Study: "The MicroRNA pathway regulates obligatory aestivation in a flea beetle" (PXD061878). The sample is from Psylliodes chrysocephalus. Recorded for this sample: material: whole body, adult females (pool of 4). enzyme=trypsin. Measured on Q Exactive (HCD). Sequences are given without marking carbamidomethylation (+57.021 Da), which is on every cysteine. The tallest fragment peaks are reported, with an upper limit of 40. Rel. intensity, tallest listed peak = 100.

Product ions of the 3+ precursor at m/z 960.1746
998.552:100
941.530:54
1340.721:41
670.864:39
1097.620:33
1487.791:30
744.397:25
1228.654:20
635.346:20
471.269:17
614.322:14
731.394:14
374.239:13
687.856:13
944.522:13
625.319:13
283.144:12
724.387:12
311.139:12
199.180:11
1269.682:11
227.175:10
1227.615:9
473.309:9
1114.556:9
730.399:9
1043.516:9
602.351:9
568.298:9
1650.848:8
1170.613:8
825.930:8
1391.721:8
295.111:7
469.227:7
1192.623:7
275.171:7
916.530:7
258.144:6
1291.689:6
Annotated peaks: [(275.171, "y2 +QK"), (374.239, "y3 +V"), (473.309, "y4 +V"), (602.351, "y5 +E"), (731.394, "y6 +E"), (941.530, "y8 +PI"), (471.269, "y8(2+)"), (998.552, "y9 +G"), (1097.620, "y10 +V"), (1228.654, "y11 +M"), (1391.721, "y12 +Y"), (227.175, "b2 +IL"), (944.522, "b9"), (1170.613, "b11 +PE"), (1269.682, "b12 +V"), (635.346, "b12(2+)"), (1340.721, "b13 +A"), (670.864, "b13(2+)"), (1487.791, "b14 +F"), (744.397, "b14(2+)"), (1650.848, "b15 +Y"), (825.930, "b15(2+)"), (258.144, "y2-NH3"), (687.856, "y12-NH3(2+)"), (199.180, "a2"), (916.530, "a9"), (283.144, "int FY-CO"), (295.111, "int YM"), (311.139, "int FY"), (469.227, "int PIEE"), (568.298, "int PIEEV")]
Ranking:
- ILAGELD[-18.0106]HLPEVAFYMVGPIEEVVQK (65%)
- ILAGE[-18.0106]LDHLPEVAFYMVGPIEEVVQK (15%)
These differ only in where the modification sits.
Neutral mass: 2877.502 Da